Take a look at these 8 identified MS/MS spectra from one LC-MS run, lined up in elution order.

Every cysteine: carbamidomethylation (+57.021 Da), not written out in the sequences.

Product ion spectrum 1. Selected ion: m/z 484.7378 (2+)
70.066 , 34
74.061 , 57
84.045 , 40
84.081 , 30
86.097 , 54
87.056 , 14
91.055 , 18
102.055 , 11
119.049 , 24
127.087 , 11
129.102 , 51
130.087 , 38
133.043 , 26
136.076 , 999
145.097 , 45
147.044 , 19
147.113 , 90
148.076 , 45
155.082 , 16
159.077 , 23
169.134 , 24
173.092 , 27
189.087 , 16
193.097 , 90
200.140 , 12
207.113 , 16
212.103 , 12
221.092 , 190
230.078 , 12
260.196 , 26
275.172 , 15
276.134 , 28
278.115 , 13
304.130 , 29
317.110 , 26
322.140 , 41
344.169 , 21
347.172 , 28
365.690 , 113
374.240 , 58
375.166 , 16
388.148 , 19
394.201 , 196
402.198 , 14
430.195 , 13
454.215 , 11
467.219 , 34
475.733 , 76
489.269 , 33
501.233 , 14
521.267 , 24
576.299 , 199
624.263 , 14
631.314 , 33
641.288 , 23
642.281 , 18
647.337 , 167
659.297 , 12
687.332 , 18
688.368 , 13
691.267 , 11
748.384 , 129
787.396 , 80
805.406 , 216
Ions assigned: 147.11 y1, 260.20 y2, 374.24 y3, 489.27 y4, 576.30 y5, 647.34 y6, 748.38 y7, 805.41 y8, 221.09 b2, 322.14 b3, 129.10 y1-H2O, 130.09 y1-NH3, 365.69 y7-H2O^2+, 787.40 y8-H2O, 394.20 y8-H2O^2+, 304.13 b3-H2O, 375.17 b4-H2O, 691.27 b7-H2O, 193.10 a2, 475.73 prec-H2O^2+, 145.10 internal TA-CO, 155.08 internal TA-H2O, 159.08 internal GT, 173.09 internal TA, 230.08 internal DN, 317.11 internal SDN, 388.15 internal ASDN, 430.20 internal SDNI, 74.06 immonium T, 84.08 immonium K-NH3, 86.10 immonium L/I, 87.06 immonium N, 136.08 immonium Y
Best candidate: YGTASDNIK
Match probability: 99%
Modified residues: none
Error: -0.0 ppm
Taxon: Nezara viridula

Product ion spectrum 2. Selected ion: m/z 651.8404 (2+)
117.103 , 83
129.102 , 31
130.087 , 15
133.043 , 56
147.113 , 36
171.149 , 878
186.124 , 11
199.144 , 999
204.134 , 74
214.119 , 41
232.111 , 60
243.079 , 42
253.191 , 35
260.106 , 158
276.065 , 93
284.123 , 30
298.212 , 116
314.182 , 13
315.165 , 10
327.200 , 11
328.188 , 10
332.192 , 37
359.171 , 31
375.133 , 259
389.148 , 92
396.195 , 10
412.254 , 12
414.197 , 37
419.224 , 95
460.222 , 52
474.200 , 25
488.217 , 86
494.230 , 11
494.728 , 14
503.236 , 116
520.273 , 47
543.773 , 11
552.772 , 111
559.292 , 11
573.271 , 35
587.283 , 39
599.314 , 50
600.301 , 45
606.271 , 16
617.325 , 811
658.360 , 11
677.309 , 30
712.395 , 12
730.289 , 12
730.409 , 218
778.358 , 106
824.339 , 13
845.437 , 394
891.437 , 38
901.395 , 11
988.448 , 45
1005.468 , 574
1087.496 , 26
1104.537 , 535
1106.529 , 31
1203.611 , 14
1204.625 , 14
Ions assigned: 147.11 y1, 204.13 y2, 332.19 y3, 419.22 y4, 520.27 y5, 617.33 y6, 730.41 y7, 845.44 y8, 1005.47 y9, 503.24 y9^2+, 1104.54 y10, 552.77 y10^2+, 1203.61 y11, 199.14 b2, 298.21 b3, 573.27 b5, 129.10 y1-H2O, 130.09 y1-NH3, 186.12 y2-H2O, 314.18 y3-H2O, 315.17 y3-NH3, 599.31 y6-H2O, 600.30 y6-NH3, 712.40 y7-H2O, 988.45 y9-NH3, 494.23 y9-H2O^2+, 494.73 y9-NH3^2+, 171.15 a2, 232.11 internal VC-CO, 260.11 internal VC, 276.07 internal CD, 375.13 internal VCD, 389.15 internal CDL, 414.20 internal PTSQ, 474.20 internal VVCD, 488.22 internal VCDL, 133.04 immonium C(cam)
Best candidate: VVVCDLPTSQGK
Match probability: 99%
Modified residues: only the fixed ones
Error: +1.0 ppm
Taxon: Nezara viridula
Probable second peptide in the scan: VVVNITADSQEK (2+, m/z 651.85): 412.25 b4, 606.27 y5, 677.31 y6, 778.36 y7, 891.44 y8

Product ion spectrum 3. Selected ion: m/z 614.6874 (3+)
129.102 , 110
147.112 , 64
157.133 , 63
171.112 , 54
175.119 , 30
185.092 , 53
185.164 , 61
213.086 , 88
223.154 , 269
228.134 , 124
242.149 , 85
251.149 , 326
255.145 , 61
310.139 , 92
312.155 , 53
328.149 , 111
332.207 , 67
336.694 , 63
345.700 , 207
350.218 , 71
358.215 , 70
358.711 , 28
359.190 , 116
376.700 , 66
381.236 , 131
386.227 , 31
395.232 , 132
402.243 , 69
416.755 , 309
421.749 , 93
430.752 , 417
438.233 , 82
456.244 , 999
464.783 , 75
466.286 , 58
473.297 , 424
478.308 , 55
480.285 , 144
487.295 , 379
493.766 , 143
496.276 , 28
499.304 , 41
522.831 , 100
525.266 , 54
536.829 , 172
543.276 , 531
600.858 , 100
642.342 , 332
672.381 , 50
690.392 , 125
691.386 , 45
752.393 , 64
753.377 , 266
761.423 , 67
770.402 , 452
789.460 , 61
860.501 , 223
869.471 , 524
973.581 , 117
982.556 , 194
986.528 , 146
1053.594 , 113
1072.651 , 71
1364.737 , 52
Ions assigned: 147.11 y1, 359.19 y3, 456.24 y4, 543.28 y5, 642.34 y6, 770.40 y7, 869.47 y8, 982.56 y9, 1053.59 y10, 1364.74 y13, 251.15 b2, 350.22 b3, 478.31 b4, 690.39 b6, 345.70 b6^2+, 789.46 b7, 395.23 b7^2+, 860.50 b8, 430.75 b8^2+, 973.58 b9, 487.30 b9^2+, 1072.65 b10, 536.83 b10^2+, 600.86 b11^2+, 129.10 y1-H2O, 438.23 y4-H2O, 525.27 y5-H2O, 752.39 y7-H2O, 753.38 y7-NH3, 376.70 y7-H2O^2+, 332.21 b3-H2O, 672.38 b6-H2O, 336.69 b6-H2O^2+, 386.23 b7-H2O^2+, 421.75 b8-H2O^2+, 223.15 a2, 171.11 internal VA, 185.09 internal SP, 213.09 internal PD, 228.13 internal VQ, 310.14 internal PPD, 312.16 internal PDV, 496.28 internal PDVAI
Best candidate: HIVKPDVAIVQVSPPDK
Match probability: 99%
Modified residues: none
Error: -0.4 ppm
Taxon: Nezara viridula

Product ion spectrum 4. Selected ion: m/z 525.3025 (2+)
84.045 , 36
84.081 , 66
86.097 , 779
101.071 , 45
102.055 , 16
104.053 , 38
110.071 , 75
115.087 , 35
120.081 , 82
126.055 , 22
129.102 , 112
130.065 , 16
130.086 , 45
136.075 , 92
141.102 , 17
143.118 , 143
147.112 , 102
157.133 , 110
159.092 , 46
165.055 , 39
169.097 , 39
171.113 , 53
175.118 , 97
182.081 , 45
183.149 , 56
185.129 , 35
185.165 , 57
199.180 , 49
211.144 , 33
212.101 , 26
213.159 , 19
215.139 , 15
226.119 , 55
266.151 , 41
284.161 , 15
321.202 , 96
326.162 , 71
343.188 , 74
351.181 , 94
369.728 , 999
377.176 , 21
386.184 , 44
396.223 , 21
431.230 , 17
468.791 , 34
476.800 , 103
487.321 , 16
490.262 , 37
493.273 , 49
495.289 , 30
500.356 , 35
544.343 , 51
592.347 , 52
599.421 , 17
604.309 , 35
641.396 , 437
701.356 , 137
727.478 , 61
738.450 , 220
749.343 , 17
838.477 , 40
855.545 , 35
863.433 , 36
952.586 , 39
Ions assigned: 147.11 y1, 487.32 y4, 544.34 y5, 641.40 y6, 321.20 y6^2+, 738.45 y7, 369.73 y7^2+, 129.10 y1-H2O, 130.09 y1-NH3, 84.05 a1, 284.16 a3, 143.12 internal GL-CO, 171.11 internal GL, 183.15 internal LP-CO, 211.14 internal LP, 396.22 internal PGLQ, 493.27 internal PPGLQ, 495.29 internal PGLQV, 592.35 internal PPGLQV, 84.08 immonium K-NH3, 86.10 immonium L/I, 101.07 immonium Q
Best candidate: (-17.03)-QSLPPGLQVK
Match probability: 98%
Modified residues: cyclisation to pyroglutamate on the N-terminus
Error: -1.2 ppm
Taxon: Nezara viridula

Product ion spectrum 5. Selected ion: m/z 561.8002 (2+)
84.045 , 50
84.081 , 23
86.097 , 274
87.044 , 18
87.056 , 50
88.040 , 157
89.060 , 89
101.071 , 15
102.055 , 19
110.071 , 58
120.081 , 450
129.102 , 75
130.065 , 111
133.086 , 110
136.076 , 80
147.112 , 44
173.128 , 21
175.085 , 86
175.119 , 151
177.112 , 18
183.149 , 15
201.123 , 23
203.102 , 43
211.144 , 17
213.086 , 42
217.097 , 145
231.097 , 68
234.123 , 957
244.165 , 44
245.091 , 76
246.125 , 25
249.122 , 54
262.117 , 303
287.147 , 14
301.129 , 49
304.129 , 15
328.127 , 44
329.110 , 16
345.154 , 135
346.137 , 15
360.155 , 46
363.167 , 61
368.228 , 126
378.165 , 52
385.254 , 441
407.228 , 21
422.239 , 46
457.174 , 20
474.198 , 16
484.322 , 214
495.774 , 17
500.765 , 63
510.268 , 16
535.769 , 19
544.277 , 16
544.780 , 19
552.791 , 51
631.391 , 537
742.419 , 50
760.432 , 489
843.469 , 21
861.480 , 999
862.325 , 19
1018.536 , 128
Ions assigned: 175.12 y1, 385.25 y3, 484.32 y4, 631.39 y5, 760.43 y6, 861.48 y7, 262.12 b2, 363.17 b3, 368.23 y3-NH3, 742.42 y6-H2O, 843.47 y7-H2O, 422.24 y7-H2O^2+, 495.77 y8-H2O^2+, 245.09 b2-NH3, 345.15 b3-H2O, 346.14 b3-NH3, 474.20 b4-H2O, 87.06 a1, 234.12 a2, 552.79 prec-H2O^2+, 183.15 internal PL-CO, 203.10 internal TE-CO, 211.14 internal PL, 213.09 internal TE-H2O, 231.10 internal TE, 249.12 internal FT, 360.16 internal FTE-H2O, 378.17 internal FTE, 84.05 immonium E-H2O, 86.10 immonium L/I, 102.06 immonium E, 120.08 immonium F
Best candidate: NFTEFVPLR
Match probability: 99%
Modified residues: none
Error: -1.0 ppm
Taxon: Nezara viridula

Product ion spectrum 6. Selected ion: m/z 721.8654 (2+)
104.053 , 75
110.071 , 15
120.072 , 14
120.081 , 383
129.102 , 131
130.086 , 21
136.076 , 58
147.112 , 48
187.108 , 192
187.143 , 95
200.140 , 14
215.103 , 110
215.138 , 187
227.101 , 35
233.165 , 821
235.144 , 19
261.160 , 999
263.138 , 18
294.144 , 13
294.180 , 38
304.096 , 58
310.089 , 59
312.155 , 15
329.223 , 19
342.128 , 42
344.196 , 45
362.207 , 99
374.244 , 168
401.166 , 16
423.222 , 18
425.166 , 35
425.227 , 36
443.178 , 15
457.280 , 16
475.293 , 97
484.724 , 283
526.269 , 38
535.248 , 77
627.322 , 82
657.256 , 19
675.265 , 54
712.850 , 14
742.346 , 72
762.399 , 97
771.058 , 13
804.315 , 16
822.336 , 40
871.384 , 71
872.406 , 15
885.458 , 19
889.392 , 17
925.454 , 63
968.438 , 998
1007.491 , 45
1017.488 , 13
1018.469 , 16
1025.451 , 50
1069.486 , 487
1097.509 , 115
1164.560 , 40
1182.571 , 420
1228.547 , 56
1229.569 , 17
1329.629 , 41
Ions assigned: 147.11 y1, 294.18 y2, 425.23 y3, 526.27 y4, 627.32 y5, 742.35 y6, 871.38 y7, 968.44 y8, 484.72 y8^2+, 1069.49 y9, 535.25 y9^2+, 1182.57 y10, 1329.63 y11, 261.16 b2, 374.24 b3, 475.29 b4, 129.10 y1-H2O, 130.09 y1-NH3, 1164.56 y10-H2O, 457.28 b4-H2O, 233.17 a2, 187.14 internal IT-CO, 215.14 internal IT, 227.10 internal PE, 342.13 internal PED, 344.20 internal FIT-H2O, 362.21 internal FIT, 443.18 internal TPED, 675.27 internal PEDTTM, 104.05 immonium M, 120.08 immonium F
Best candidate: IFITPEDTTMFK
Match probability: 99%
Modified residues: none
Error: -0.0 ppm
Taxon: Nezara viridula

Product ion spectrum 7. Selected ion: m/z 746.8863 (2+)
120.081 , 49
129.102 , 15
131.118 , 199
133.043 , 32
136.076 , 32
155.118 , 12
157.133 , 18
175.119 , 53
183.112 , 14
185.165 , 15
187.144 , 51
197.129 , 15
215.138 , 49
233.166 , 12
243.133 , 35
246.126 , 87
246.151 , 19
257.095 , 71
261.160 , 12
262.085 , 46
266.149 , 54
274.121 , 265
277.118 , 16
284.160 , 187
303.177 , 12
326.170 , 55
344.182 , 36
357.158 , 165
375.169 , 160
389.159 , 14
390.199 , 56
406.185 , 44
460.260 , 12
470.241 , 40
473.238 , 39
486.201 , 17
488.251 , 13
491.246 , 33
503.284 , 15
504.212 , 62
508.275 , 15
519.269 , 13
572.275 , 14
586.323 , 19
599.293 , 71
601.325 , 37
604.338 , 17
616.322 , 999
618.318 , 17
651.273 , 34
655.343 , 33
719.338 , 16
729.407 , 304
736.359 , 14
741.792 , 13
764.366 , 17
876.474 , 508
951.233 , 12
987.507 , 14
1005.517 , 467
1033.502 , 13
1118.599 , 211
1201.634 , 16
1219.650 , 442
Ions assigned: 175.12 y1, 406.19 y3, 519.27 y4, 616.32 y5, 729.41 y6, 876.47 y7, 1005.52 y8, 1118.60 y9, 1219.65 y10, 274.12 b2, 375.17 b3, 488.25 b4, 764.37 b6, 389.16 y3-NH3, 987.51 y8-H2O, 1201.63 y10-H2O, 601.33 y10-H2O^2+, 357.16 b3-H2O, 470.24 b4-H2O, 246.13 a2, 460.26 a4, 187.14 internal TL-CO, 197.13 internal TL-H2O, 215.14 internal TL, 233.17 internal FI-CO, 243.13 internal LE, 261.16 internal FI, 262.09 internal CT, 277.12 internal EF, 326.17 internal TLE-H2O, 344.18 internal TLE, 390.20 internal LEF, 491.25 internal TLEF, 503.28 internal LEFI, 504.21 internal CTLE, 120.08 immonium F, 133.04 immonium C(cam)
Best candidate: LCTLEFIPICAR
Match probability: 99%
Modified residues: only the fixed ones
Error: +0.2 ppm
Taxon: Nezara viridula

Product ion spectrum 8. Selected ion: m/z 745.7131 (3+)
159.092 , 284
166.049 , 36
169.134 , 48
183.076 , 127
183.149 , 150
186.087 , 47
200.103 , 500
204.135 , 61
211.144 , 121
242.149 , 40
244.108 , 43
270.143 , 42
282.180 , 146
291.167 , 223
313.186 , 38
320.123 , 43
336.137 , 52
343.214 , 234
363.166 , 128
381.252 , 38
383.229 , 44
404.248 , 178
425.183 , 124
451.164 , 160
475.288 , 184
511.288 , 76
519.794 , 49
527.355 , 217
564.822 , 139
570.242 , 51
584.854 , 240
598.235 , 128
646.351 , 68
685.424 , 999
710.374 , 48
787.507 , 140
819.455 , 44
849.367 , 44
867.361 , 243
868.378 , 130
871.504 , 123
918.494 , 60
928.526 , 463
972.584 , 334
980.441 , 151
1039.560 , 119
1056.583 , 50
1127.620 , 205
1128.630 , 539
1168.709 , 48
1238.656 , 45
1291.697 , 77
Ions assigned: 204.14 y2, 291.17 y3, 404.25 y4, 475.29 y5, 685.42 y7, 343.21 y7^2+, 871.50 y8, 928.53 y9, 1056.58 y10, 1127.62 y11, 819.46 y16^2+, 336.14 b3, 451.16 b4, 598.24 b5, 867.36 b8, 1039.56 y10-NH3, 519.79 y10-H2O^2+, 1238.66 y12-NH3, 849.37 b8-H2O, 570.24 a5, 183.15 internal PI-CO, 186.09 internal QG, 200.10 internal QA, 211.14 internal PI, 242.15 internal IQ, 244.11 internal GW, 270.14 internal PTA, 282.18 internal PIA, 313.19 internal AIQ, 320.12 internal GFD, 383.23 internal PTAI, 511.29 internal PTAIQ, 159.09 immonium W
Best candidate: MGFDFPTAIQAQGWPIALSGK
Match probability: 99%
Modified residues: none
Error: -0.9 ppm

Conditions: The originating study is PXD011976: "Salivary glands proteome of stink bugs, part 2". Taxon: Nezara viridula. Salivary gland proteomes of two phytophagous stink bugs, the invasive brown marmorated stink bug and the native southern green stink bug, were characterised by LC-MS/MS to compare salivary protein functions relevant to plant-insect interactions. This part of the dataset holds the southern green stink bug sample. Sample details: material: salivary glands; sex and stage: mature female; extract: soluble protein extract, trypsin digest. Protein cleavage by trypsin. Run on Q Exactive Plus.